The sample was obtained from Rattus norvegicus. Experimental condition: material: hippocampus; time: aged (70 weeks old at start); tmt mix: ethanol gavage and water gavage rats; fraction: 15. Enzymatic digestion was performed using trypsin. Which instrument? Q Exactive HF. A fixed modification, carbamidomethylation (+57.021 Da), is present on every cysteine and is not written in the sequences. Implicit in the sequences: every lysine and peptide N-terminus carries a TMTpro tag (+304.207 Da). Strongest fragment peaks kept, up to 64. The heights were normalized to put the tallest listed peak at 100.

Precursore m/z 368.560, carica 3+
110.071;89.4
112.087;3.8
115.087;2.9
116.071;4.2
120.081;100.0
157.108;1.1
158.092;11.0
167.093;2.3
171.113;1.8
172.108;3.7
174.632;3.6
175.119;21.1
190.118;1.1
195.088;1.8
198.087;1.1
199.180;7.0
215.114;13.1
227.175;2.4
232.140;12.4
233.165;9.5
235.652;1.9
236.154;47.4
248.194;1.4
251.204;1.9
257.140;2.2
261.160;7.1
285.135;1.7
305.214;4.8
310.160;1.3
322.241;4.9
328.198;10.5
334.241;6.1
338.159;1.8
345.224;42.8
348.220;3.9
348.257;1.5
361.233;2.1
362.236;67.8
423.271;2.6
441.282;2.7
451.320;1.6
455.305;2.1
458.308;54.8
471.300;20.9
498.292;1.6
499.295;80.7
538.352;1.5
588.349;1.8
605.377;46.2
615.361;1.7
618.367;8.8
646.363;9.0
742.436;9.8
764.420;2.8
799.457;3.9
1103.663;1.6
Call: GHFLLGR, 0.99
Modifications: only the fixed ones | Molecular formula: C45[13C]7H83N13[15N]2O11 | Share of listed intensity explained: 86% | Bonds covered: 6 of 6 | Observed mass: 1102.658 Da
Interpreted peaks: 120.081: immonium F; 110.071: immonium H; 499.295: b_2; 362.236: b_1; 458.308: y_4; 605.377: y_5; 345.224: y_3; 175.119: y_1; 471.300: a_2; 215.114: y_2-NH3; 232.140: y_2; 158.092: y_1-NH3; 328.198: y_3-NH3; 742.436: y_6; 233.165: int(FL-CO); 646.363: b_3; 618.367: a_3; 261.160: int(FL); 199.180: int(LL-CO); 334.241: a_1; 305.214: whole tag; 112.087: immonium R-NH3; 441.282: y_4-NH3; 227.175: int(LL); 257.140: int(HF-CO); 588.349: y_5-NH3; 171.113: int(LG); 285.135: int(HF); 1103.663: prec; 157.108: y_1-H2O